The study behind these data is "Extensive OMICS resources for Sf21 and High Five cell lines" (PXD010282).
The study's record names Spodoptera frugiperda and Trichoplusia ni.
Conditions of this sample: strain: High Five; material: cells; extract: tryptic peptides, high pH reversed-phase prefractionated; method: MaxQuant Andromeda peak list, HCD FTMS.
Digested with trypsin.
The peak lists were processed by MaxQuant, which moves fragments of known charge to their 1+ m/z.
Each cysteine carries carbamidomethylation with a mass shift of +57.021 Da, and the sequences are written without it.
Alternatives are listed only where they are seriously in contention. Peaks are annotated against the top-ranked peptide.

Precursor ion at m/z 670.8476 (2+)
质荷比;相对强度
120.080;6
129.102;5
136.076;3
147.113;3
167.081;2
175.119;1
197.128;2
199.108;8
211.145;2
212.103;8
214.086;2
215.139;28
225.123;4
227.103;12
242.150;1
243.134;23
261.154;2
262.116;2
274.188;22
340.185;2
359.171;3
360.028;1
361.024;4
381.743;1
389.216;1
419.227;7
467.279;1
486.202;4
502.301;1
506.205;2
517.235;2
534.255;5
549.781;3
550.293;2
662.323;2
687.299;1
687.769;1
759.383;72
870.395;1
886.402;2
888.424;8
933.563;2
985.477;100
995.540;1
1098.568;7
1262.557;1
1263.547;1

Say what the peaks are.
  175.119 y1 +R
  274.188 y2 +V
  389.216 y3 +D
  502.301 y4 +L
  662.323 y5 +C
  759.383 y6 +P
  888.424 y7 +E
  985.477 y8 +P
  1098.568 y9 +L
  549.781 y9(2+)
  243.134 b2 +EI
  225.123 b2-H2O
  215.139 a2
  199.108 PE-CO internal
  211.145 LP internal
  227.103 PE internal
  340.185 LPE internal
  486.202 PCLD internal

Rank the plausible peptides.
1. EILPEPCLDVR 99%

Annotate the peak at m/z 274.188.
m/z 274.188 = y2; the last 2 residues (VR), charge 1+.

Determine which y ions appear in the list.
y1, y2, y3, y4, y5, y6, y7, y8 and y9.

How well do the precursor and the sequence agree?
The mass error is 0.0 ppm, as the calculated m/z is 670.8476.